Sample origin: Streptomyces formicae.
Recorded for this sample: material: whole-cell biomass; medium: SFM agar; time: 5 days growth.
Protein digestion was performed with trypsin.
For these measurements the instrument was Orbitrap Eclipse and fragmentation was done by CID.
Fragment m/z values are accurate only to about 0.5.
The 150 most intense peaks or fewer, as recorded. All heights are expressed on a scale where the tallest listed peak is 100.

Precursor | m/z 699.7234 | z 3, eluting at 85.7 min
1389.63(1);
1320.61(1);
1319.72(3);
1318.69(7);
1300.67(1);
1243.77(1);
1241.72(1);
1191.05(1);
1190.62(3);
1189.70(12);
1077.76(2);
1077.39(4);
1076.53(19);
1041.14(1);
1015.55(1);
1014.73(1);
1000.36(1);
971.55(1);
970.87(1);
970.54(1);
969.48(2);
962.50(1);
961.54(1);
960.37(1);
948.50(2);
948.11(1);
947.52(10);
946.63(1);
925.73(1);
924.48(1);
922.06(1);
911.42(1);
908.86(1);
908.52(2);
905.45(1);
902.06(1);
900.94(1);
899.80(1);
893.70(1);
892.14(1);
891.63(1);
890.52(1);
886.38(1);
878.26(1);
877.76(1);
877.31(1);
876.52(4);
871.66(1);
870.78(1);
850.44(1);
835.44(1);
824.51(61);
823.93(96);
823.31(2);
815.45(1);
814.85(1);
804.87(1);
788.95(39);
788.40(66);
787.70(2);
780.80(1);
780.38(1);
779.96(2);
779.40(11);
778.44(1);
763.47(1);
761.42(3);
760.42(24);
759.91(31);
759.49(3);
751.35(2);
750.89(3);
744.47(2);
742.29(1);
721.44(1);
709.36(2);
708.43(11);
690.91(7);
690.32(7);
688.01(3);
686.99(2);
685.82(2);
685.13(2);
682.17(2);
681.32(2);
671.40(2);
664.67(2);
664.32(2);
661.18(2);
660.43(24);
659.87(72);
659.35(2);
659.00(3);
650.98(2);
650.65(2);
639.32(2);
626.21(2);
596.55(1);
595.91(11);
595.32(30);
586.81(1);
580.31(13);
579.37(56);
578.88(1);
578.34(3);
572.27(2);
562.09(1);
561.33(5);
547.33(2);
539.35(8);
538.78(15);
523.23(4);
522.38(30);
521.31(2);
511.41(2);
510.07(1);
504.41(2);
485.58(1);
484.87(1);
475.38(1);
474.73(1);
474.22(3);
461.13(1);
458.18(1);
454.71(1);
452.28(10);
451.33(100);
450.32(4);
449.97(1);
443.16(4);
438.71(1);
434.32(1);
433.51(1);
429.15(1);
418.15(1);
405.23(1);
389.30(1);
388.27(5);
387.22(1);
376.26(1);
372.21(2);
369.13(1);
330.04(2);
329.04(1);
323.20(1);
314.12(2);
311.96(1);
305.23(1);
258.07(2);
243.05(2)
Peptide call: [TMTpro]-LETDLAELEAEGAK[TMTpro] (prob. 99%)
Calculated mass: 2096.1498 Da
Precursor error: -0.7 ppm
Share of listed intensity explained: 66%
Backbone bonds with an ion: 9 of 13
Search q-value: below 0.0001
From protein: DNA-directed RNA polymerase subunit beta' (rpoC, A0A291QEE4)
Species: Streptomyces formicae
Annotated peaks: 451.33 is y1; 452.28 is y1 isotope; 522.38 is y2; 523.23 is y2 isotope; 538.78 is b7++; 561.33 is y3-H2O; 579.37 is y3; 580.31 is y3 isotope; 595.32 is b8++; 659.00 is y10-H2O++; 659.87 is b9++; 690.32 is y4-H2O; 708.43 is y4; 709.36 is y4 isotope; 750.89 is b11-H2O++; 759.91 is b11++; 779.40 is y5; 788.40 is b12++; 823.93 is b13++; 876.52 is b5; 908.52 is y6; 947.52 is b6; 1076.53 is b7; 1077.39 is b7 isotope; 1189.70 is b8; 1190.62 is b8 isotope; 1318.69 is b9; 1319.72 is b9 isotope